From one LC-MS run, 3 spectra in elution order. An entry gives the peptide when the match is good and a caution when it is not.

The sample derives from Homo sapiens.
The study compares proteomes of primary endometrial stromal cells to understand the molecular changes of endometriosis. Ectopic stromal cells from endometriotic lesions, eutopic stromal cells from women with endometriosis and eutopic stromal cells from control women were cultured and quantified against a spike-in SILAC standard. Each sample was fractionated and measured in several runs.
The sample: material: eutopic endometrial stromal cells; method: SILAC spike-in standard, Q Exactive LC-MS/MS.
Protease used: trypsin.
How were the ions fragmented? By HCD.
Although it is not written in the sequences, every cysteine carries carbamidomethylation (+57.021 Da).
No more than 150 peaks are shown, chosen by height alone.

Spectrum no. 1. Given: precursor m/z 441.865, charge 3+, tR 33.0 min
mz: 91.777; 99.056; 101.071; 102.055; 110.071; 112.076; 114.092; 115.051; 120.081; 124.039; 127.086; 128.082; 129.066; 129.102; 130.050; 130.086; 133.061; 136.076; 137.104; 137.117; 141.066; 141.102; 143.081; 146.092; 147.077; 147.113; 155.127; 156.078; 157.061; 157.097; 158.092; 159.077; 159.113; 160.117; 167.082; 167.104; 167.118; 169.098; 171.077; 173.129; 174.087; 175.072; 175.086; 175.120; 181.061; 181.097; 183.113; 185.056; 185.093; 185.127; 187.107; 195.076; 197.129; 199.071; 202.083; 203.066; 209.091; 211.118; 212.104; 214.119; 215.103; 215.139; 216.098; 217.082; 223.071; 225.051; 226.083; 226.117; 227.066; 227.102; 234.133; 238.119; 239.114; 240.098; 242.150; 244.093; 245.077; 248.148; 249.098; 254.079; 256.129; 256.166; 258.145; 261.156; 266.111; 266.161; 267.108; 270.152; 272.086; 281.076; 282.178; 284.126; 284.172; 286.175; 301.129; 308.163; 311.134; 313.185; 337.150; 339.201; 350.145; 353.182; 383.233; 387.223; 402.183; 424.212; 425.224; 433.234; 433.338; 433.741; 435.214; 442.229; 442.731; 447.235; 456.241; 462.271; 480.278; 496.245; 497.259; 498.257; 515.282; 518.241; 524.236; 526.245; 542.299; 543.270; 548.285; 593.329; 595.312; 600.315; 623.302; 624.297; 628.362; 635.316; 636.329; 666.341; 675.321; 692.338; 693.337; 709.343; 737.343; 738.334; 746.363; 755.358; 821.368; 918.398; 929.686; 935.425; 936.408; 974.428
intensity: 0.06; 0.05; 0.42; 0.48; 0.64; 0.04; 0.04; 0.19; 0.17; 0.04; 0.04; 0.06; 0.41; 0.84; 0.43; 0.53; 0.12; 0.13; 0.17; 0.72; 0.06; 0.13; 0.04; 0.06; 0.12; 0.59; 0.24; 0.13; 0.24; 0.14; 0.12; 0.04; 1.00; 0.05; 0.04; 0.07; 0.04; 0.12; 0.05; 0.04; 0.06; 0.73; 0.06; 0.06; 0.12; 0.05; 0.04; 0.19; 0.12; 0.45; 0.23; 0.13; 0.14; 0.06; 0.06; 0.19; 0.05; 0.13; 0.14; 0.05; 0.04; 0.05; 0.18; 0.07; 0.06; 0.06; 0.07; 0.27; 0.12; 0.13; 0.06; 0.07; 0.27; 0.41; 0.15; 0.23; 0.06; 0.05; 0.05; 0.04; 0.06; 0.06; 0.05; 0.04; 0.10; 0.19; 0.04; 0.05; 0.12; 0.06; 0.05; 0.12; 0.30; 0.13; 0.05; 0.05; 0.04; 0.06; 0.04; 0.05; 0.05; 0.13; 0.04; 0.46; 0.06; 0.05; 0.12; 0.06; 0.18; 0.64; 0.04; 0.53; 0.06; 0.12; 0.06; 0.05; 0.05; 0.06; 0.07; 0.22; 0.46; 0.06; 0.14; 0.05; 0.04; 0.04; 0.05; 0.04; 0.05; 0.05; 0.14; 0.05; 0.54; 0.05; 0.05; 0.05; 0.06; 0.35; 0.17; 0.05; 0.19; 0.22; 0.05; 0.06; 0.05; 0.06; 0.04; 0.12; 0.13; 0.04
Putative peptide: N(deam)SSVNEGSTYHK [0.50]; alternatively NSSVN(deam)EGSTYHK [0.50]
Protein: Protein phosphatase 1 regulatory subunit 12A (PPP1R12A, O14974)
Observed mass: 1322.573 Da
Assigned peaks (best match): 147.113 is y1, 284.172 is y2, 447.235 is y3, 548.285 is y4, 635.316 is y5, 692.338 is y6, 935.425 is y8, 203.066 is b2, 129.102 is y1-H2O, 130.086 is y1-NH3, 266.161 is y2-H2O, 918.398 is y8-NH3, 185.056 is b2-H2O, 272.086 is b3-H2O, 175.072 is a2, 102.055 is imm E, 110.071 is imm H, 136.076 is imm Y, 693.337 is y6 13C

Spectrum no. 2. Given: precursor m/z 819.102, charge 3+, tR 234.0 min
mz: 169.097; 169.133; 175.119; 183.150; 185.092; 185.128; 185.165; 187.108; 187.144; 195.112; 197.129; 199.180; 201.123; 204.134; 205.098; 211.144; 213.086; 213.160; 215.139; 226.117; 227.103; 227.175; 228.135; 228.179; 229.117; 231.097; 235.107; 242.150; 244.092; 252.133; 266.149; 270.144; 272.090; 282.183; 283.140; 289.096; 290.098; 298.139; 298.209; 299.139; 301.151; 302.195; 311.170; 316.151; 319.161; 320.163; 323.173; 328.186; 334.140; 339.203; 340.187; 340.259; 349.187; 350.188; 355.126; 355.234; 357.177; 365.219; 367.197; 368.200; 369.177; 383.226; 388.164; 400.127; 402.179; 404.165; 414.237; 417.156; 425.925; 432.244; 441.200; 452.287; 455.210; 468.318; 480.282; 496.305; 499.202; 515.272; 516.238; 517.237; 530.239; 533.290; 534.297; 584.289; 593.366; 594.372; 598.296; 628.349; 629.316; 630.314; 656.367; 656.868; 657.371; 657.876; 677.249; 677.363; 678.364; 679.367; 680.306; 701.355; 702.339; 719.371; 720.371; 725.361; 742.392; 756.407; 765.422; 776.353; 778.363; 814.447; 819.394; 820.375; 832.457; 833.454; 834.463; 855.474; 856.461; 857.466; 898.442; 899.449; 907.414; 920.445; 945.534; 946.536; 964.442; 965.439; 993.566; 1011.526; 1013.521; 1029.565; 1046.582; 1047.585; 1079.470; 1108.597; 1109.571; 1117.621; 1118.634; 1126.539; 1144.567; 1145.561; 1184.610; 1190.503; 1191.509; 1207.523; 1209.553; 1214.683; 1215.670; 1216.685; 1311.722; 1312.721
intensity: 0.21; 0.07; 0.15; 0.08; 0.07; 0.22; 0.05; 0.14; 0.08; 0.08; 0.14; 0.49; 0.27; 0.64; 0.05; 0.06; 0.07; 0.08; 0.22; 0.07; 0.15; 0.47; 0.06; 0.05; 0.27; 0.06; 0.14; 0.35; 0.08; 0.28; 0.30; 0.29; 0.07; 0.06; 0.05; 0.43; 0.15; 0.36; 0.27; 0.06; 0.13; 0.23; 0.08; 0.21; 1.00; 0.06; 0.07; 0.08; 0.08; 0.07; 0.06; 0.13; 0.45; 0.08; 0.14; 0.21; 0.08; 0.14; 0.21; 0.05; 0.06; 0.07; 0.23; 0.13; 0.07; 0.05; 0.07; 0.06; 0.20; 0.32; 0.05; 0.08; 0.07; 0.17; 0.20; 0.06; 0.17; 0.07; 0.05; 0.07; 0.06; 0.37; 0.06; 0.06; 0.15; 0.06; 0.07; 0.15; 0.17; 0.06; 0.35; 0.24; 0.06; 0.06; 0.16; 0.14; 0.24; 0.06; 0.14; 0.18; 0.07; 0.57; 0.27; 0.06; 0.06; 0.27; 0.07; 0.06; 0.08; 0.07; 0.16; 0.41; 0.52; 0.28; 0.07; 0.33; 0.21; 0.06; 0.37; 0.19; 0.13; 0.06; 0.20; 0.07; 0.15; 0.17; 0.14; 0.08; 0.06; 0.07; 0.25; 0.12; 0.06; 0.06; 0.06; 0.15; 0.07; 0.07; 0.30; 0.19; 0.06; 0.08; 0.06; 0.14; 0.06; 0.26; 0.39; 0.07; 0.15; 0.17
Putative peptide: LLLQCQVSSDPPATIIWTLN(deam)GK [0.99]
PTMs: deamidation on N20
Bond coverage: 17 of 21
Protein: Myosin light chain kinase, smooth muscle (MYLK, Q15746)
Observed mass: 2454.284 Da
Assigned peaks: 204.134 is y2, 319.161 is y3, 432.244 is y4, 533.290 is y5, 719.371 is y6, 832.457 is y7, 945.534 is y8, 1046.582 is y9, 1117.621 is y10, 1214.683 is y11, 1311.722 is y12, 656.367 is y12²⁺, 227.175 is b2, 340.259 is b3, 468.318 is b4, 628.349 is b5, 756.407 is b6, 855.474 is b7, 1144.567 is b10, 187.108 is y2-NH3, 301.151 is y3-H2O, 414.237 is y4-H2O, 701.355 is y6-H2O, 702.339 is y6-NH3, 814.447 is y7-H2O, 1029.565 is y9-NH3, 1011.526 is b9-H2O, 199.180 is a2, 169.097 is int. PA, 185.092 is int. DP-CO, 187.144 is int. TI-CO, 195.112 is int. PP, 197.129 is int. TI-H2O, 201.123 is int. LN(deam)-CO, 213.086 is int. DP, 215.139 is int. TI, 228.135 is int. QV, 229.117 is int. LN(deam), 242.150 is int. LQ, 252.133 is int. PAT-H2O, 266.149 is int. PPA, 270.144 is int. PAT, 272.090 is int. SSD-H2O, 289.096 is int. QC, 290.098 is int. SSD, 355.234 is int. LLQ, 367.197 is int. PPAT, 383.226 is int. PATI, 388.164 is int. CQV, 402.179 is int. LQC, 417.156 is int. QCQ, 480.282 is int. PPATI, 530.239 is int. LQCQ, 593.366 is int. PPATII, 228.179 is b2 13C, 320.163 is y3 13C, 368.200 is int. PPAT 13C, 534.297 is y5 13C, 594.372 is int. PPATII 13C, 656.868 is y12²⁺ 13C, 657.371 is y12²⁺ 13C2, 657.876 is y12²⁺ 13C3, 720.371 is y6 13C, 833.454 is y7 13C, 834.463 is y7 13C2, 946.536 is y8 13C, 1047.585 is y9 13C, 1118.634 is y10 13C, 1145.561 is b10 13C, 1312.721 is y12 13C

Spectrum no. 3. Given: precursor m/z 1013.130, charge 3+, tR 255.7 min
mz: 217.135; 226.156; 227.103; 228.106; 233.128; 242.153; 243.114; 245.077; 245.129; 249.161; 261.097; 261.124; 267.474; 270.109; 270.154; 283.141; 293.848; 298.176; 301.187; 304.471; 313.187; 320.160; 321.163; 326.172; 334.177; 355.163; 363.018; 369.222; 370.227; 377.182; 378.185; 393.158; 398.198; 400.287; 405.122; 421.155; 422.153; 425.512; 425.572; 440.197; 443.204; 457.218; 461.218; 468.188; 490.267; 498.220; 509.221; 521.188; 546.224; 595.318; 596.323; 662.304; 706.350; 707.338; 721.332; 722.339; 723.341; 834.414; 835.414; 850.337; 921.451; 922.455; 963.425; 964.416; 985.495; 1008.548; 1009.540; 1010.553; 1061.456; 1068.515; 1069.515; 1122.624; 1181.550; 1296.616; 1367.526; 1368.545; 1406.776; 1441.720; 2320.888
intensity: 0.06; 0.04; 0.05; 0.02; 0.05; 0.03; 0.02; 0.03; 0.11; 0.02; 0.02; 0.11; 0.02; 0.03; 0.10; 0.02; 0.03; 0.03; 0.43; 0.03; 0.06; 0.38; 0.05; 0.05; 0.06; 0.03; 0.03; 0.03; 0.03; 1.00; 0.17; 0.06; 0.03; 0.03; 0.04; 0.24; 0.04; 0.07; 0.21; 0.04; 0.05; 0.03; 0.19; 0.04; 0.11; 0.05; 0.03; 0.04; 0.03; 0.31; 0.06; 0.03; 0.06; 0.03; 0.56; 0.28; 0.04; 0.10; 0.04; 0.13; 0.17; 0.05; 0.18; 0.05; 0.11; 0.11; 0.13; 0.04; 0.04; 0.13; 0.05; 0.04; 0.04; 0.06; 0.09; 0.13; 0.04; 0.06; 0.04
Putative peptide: (carb)-YLGIPGDKEYCISSDDLFSLPYCPGK [0.90]
PTMs: carbamylation on the N-terminus
Bond coverage: 10 of 25
Protein: Thioredoxin reductase 1, cytoplasmic (TXNRD1, Q16881)
Observed mass: 3036.368 Da
Assigned peaks: 301.187 is y3, 461.218 is y4, 721.332 is y6, 834.414 is y7, 921.451 is y8, 1068.515 is y9, 1296.616 is y11, 320.160 is b2, 377.182 is b3, 490.267 is b4, 443.204 is y4-H2O, 233.128 is int. PY-CO, 261.124 is int. PY, 270.109 is int. PGD, 298.176 is int. SLP, 405.122 is int. SSDD, 421.155 is int. PYC, 321.163 is b2 13C, 378.185 is b3 13C, 722.339 is y6 13C, 723.341 is y6 13C2, 835.414 is y7 13C, 922.455 is y8 13C, 1069.515 is y9 13C